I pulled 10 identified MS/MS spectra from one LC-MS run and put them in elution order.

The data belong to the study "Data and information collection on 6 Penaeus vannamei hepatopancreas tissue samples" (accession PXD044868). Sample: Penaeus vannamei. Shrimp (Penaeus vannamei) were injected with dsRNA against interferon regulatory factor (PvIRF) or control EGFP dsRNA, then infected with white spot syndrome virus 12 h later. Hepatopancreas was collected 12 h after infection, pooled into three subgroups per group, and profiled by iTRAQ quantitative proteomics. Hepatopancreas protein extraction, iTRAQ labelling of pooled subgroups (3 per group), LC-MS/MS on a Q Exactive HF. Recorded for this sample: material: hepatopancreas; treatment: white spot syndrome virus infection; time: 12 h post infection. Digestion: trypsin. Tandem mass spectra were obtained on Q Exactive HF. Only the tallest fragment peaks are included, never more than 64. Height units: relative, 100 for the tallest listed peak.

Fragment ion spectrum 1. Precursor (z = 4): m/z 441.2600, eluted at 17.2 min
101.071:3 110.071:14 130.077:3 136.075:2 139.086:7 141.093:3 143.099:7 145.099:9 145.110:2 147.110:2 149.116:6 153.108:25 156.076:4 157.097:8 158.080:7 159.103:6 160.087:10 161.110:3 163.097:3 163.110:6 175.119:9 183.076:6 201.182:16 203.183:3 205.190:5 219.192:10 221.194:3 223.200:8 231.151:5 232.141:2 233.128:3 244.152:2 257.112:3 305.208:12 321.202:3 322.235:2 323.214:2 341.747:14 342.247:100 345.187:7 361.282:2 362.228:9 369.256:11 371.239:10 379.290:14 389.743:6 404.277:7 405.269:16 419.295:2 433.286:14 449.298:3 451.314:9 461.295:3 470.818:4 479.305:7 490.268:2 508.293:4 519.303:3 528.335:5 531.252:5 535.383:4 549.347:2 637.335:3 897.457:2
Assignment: (itraq8)-K(itraq8)QPYEHPVR
Confidence in the match: 90%
Next best: -
Formula: C66[13C]14H128N22[15N]2O20 | Calculated monoisotopic mass: 1761.0147 Da | Precursor mass error: -2.2 ppm | Taxon: Penaeus vannamei
Explained peaks: 175.12 y1 +R | 371.24 y3 +PV | 508.29 y4 +H | 637.34 y5 +E | 897.46 y7 +PY | 369.26 b1^2 +(itraq8)-K(itraq8) | 433.29 b2^2 +Q | 101.07 Q immonium | 110.07 H immonium | 136.08 Y immonium | 305.21 whole tag

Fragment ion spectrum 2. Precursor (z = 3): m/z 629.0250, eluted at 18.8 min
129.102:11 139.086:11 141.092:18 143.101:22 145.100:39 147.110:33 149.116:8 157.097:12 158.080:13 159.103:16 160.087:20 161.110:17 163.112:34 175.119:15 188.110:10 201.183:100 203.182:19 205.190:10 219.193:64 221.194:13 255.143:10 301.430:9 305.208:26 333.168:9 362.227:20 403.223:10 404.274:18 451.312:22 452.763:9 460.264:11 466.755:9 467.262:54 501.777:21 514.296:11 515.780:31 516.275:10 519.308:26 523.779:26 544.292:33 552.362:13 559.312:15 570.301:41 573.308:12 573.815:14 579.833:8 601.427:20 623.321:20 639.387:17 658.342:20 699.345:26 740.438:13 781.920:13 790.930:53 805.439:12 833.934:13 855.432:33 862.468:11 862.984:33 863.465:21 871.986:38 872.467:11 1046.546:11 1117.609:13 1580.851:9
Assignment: (itraq8)-VDRQEGGVTSTK(itraq8)
Confidence in the match: 90%
Next best: -
Formula: C65[13C]14H137N23[15N]2O27 | Calculated monoisotopic mass: 1884.0526 Da | Precursor mass error: +0.3 ppm | Taxon: Penaeus vannamei
Explained peaks: 451.31 y1 +K(itraq8) | 552.36 y2 +T | 639.39 y3 +S | 740.44 y4 +T | 404.27 b1 +(itraq8)-V | 519.31 b2 +D | 466.76 b5^2 +RQE | 1046.55 b7 +GG | 523.78 b7^2 | 573.31 b8^2 +V | 658.34 b10-H2O^2 | 305.21 whole tag | 573.82 b8^2 13C

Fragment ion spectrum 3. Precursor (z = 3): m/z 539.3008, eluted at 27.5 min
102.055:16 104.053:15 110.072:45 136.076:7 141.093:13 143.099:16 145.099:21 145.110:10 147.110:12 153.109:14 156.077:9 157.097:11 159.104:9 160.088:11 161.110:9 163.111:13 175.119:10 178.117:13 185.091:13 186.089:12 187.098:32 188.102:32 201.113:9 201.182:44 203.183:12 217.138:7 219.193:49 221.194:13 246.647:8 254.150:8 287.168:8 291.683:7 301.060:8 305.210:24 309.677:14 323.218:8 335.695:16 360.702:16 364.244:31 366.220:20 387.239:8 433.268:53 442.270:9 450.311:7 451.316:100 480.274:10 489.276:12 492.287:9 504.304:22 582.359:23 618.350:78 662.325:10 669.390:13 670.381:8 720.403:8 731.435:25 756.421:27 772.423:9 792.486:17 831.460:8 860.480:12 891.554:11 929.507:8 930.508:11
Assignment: (itraq8)-QANLESSMK(itraq8)
Confidence in the match: 99%
Next best: -
Formula: C54[13C]14H118N18[15N]2O22S | Calculated monoisotopic mass: 1614.8861 Da | Precursor mass error: -3.4 ppm | Taxon: Penaeus vannamei
Explained peaks: 451.32 y1 +K(itraq8) | 582.36 y2 +M | 291.68 y2^2 | 669.39 y3 +S | 756.42 y4 +S | 433.27 b1 +(itraq8)-Q | 504.30 b2 +A | 618.35 b3 +N | 731.44 b4 +L | 860.48 b5 +E | 929.51 b6-H2O | 102.06 E immonium | 104.05 M immonium | 305.21 whole tag

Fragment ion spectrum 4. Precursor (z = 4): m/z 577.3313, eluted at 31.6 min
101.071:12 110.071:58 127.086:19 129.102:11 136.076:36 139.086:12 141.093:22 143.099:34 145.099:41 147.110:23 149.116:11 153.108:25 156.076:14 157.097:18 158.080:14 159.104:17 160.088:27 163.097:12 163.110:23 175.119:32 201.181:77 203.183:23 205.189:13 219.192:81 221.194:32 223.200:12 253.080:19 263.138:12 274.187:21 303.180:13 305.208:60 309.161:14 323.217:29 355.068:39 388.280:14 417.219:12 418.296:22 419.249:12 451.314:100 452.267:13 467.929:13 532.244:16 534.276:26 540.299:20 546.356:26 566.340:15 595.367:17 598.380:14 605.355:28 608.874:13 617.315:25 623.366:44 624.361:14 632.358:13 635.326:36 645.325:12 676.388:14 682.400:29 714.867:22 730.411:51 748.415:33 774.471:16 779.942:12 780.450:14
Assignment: (itraq8)-NDTLVGADGK(itraq8)EFK(itraq8)
Confidence in the match: 99%
Next best: -
Formula: C81[13C]21H168N25[15N]3O31 | Calculated monoisotopic mass: 2305.3046 Da | Precursor mass error: -3.7 ppm | Taxon: Penaeus vannamei
Explained peaks: 451.31 y1 +K(itraq8) | 598.38 y2 +F | 608.87 y5^2 +GK(itraq8)E | 730.41 y8^2 +GAD | 779.94 y9^2 +V | 419.25 b1 +(itraq8)-N | 534.28 b2 +D | 635.33 b3 +T | 748.42 b4 +L | 617.32 b3-H2O | 676.39 internal-ADGK(itraq8) | 305.21 whole tag | 780.45 y9^2 13C

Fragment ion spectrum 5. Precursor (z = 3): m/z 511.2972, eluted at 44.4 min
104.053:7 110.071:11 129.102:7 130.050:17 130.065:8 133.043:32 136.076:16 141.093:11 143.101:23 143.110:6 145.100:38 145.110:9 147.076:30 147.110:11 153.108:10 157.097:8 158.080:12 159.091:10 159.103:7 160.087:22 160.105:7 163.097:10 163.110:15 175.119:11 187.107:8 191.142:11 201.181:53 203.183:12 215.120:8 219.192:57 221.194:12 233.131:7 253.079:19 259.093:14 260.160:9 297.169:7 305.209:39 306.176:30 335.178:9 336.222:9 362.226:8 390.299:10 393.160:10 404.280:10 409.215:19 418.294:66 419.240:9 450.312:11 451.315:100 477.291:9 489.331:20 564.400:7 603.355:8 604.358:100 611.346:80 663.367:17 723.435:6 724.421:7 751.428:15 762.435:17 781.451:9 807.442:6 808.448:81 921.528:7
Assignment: (itraq8)-IADFGLC(cam)K(itraq8)
Confidence in the match: 99%
Next best: -
Formula: C55[13C]14H114N16[15N]2O18S | Calculated monoisotopic mass: 1530.8690 Da | Precursor mass error: +0.5 ppm
Explained peaks: 451.32 y1 +K(itraq8) | 611.35 y2 +C(cam) | 306.18 y2^2 | 724.42 y3 +L | 781.45 y4 +G | 418.29 b1 +(itraq8)-I | 489.33 b2 +A | 604.36 b3 +D | 751.43 b4 +F | 808.45 b5 +G | 921.53 b6 +L | 390.30 a1 | 723.44 a4 | 133.04 C(cam) immonium | 305.21 whole tag

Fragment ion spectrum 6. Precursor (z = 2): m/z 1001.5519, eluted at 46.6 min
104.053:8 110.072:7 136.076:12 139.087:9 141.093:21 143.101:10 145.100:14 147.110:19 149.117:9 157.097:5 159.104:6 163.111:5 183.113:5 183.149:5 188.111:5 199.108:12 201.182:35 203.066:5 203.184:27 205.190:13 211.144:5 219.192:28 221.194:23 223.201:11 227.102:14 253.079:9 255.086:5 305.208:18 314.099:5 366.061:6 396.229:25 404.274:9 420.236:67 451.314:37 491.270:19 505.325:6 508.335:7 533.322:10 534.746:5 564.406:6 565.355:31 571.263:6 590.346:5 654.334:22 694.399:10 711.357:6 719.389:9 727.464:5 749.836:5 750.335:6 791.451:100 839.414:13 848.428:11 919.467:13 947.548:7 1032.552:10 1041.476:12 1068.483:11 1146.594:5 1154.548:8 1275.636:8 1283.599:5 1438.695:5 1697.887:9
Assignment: (itraq8)-DLGEEALNEYLK(itraq8)
Confidence in the match: 99%
Next best: -
Formula: C75[13C]14H144N20[15N]2O29 | Calculated monoisotopic mass: 2001.0880 Da | Precursor mass error: +0.6 ppm | Taxon: Penaeus vannamei
Explained peaks: 451.31 y1 +K(itraq8) | 564.41 y2 +L | 727.46 y3 +Y | 420.24 b1 +(itraq8)-D | 533.32 b2 +L | 590.35 b3 +G | 719.39 b4 +E | 848.43 b5 +E | 919.47 b6 +A | 1032.55 b7 +L | 1146.59 b8 +N | 1275.64 b9 +E | 1438.70 b10 +Y | 505.33 a2 | 136.08 Y immonium

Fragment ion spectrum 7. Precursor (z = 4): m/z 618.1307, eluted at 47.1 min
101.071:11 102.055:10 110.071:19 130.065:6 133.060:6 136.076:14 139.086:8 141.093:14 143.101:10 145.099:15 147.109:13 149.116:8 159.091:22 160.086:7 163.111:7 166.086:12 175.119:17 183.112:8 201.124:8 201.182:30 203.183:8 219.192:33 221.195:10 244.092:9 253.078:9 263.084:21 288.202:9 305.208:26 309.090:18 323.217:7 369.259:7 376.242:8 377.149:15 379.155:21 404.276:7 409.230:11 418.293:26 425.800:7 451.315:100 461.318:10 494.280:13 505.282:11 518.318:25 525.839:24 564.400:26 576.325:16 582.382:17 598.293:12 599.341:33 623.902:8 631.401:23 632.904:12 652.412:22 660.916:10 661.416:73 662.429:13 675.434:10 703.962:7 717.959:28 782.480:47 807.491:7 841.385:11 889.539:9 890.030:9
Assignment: (itraq8)-K(itraq8)LAELTGIEVDQIK(itraq8)
Confidence in the match: 99%
Next best: -
Formula: C90[13C]21H193N26[15N]3O32 | Calculated monoisotopic mass: 2468.4982 Da | Precursor mass error: -1.8 ppm
Explained peaks: 451.32 y1 +K(itraq8) | 564.40 y2 +I | 807.49 y4 +DQ | 369.26 b1^2 +(itraq8)-K(itraq8) | 425.80 b2^2 +L | 461.32 b3^2 +A | 525.84 b4^2 +E | 582.38 b5^2 +L | 632.90 b6^2 +T | 661.42 b7^2 +G | 717.96 b8^2 +I | 782.48 b9^2 +E | 675.43 y3-NH3 | 623.90 b6-H2O^2 | 652.41 b7-H2O^2 | 101.07 Q immonium | 102.06 E immonium

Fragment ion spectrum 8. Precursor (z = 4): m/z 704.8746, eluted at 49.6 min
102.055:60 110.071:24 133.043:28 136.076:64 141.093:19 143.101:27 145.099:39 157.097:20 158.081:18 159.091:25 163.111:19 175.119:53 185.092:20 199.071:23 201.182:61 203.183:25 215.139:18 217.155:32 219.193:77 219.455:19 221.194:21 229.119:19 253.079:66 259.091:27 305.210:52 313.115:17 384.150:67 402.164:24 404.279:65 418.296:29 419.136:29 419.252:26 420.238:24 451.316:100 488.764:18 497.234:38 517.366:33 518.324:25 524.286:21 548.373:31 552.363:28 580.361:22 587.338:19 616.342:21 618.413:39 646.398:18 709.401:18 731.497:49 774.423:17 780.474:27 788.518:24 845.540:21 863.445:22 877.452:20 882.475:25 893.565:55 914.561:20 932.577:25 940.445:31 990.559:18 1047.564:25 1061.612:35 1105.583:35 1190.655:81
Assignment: (itraq8)-GGVC(cam)FDLTDEQK(itraq8)EIQELAR
Confidence in the match: 90%
Next best: -
Formula: C107[13C]14H198N32[15N]2O40S | Calculated monoisotopic mass: 2815.4636 Da | Precursor mass error: +2.0 ppm | Taxon: Penaeus vannamei
Explained peaks: 175.12 y1 +R | 616.34 y5 | 882.48 y12^2 | 419.25 b2 +(itraq8)-GG | 518.32 b3 +V | 940.45 b6 +C(cam)FD | 102.06 E immonium | 133.04 C(cam) immonium

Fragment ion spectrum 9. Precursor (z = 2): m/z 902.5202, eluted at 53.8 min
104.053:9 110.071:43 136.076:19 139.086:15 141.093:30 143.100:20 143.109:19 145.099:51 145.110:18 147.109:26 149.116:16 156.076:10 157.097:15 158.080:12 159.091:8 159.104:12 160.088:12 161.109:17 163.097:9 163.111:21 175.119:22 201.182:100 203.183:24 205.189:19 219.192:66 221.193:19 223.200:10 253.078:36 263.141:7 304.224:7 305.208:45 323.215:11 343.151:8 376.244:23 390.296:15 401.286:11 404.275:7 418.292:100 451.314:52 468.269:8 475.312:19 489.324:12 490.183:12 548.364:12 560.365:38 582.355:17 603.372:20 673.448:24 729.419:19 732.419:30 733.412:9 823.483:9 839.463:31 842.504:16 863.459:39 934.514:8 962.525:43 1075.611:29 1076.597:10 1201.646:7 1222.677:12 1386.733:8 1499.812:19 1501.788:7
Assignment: (itraq8)-LGQEMVIFMK(itraq8)
Confidence in the match: 99%
Next best: -
Formula: C68[13C]14H138N18[15N]2O20S2 | Calculated monoisotopic mass: 1803.0248 Da | Precursor mass error: +0.6 ppm | Taxon: Penaeus vannamei
Explained peaks: 451.31 y1 +K(itraq8) | 582.36 y2 +M | 729.42 y3 +F | 842.50 y4 +I | 1201.65 y7 +EMV | 1386.73 y9 +GQ | 418.29 b1 +(itraq8)-L | 475.31 b2 +G | 603.37 b3 +Q | 732.42 b4 +E | 863.46 b5 +M | 962.53 b6 +V | 1075.61 b7 +I | 1222.68 b8 +F | 390.30 a1 | 104.05 M immonium | 305.21 whole tag

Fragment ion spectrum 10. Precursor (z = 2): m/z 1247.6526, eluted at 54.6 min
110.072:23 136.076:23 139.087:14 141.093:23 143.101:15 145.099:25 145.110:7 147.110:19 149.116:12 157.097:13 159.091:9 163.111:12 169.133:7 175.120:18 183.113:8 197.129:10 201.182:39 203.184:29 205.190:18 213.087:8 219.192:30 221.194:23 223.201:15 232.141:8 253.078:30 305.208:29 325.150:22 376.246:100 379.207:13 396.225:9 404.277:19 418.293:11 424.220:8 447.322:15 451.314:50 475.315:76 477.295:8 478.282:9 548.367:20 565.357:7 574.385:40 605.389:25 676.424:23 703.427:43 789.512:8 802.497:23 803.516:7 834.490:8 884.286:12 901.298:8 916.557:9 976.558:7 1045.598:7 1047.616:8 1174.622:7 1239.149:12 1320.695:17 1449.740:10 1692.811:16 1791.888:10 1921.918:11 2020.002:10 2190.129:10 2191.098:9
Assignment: (itraq8)-AVVEVNEEGSEAAAATALVFGR
Confidence in the match: 99%
Next best: -
Formula: C101[13C]7H176N29[15N]O37 | Calculated monoisotopic mass: 2493.3018 Da | Precursor mass error: -4.5 ppm | Taxon: Penaeus vannamei
Explained peaks: 175.12 y1 +R | 232.14 y2 +G | 379.21 y3 +F | 478.28 y4 +V | 834.49 y8 | 976.56 y10 +AA | 1320.70 y14 | 1449.74 y15 +E | 1692.81 y17 +NE | 1791.89 y18 +V | 2020.00 y20 +VE | 376.25 b1 +(itraq8)-A | 475.32 b2 +V | 574.39 b3 +V | 703.43 b4 +E | 802.50 b5 +V | 916.56 b6 +N | 1045.60 b7 +E | 1174.62 b8 +E | 447.32 a2 | 1239.15 prec-NH3^2